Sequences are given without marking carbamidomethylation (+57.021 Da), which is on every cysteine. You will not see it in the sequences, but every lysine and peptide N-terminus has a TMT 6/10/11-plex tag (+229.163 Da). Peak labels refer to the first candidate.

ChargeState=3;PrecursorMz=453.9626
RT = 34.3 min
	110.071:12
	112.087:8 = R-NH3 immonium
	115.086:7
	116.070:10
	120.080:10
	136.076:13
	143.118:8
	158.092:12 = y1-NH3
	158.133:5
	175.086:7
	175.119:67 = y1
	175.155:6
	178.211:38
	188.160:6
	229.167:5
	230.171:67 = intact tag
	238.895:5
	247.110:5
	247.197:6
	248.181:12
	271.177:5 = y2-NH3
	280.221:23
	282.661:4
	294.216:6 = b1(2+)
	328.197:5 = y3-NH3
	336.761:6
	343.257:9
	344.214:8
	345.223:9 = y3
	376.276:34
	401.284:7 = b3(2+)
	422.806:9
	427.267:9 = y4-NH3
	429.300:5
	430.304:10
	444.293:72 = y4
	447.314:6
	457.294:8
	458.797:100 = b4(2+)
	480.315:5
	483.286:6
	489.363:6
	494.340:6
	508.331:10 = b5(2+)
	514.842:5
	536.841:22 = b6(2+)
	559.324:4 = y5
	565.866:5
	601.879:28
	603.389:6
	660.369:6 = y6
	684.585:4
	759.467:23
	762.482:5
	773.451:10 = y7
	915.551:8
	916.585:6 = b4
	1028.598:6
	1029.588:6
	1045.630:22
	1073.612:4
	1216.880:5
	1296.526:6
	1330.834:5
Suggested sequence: KLTDVGIR (0.99)
Mods: only the fixed ones
Elemental formula: C55[13C]8H112N14[15N]2O16
Calculated mass: 1358.8651 Da
Error: +0.6 ppm
Backbone bonds with an ion: 7 of 7
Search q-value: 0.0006
Protein's organism: Mus musculus
Observed mass: 1358.866 Da

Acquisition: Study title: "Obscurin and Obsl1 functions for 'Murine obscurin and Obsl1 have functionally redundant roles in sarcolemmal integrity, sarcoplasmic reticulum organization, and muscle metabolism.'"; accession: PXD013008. The analysed material came from Mus musculus. Sample conditions: run type: fraction series; material: soleus muscle. The protease used was trypsin. Spectra were acquired by HCD fragmentation; the instrument was LTQ Orbitrap Elite.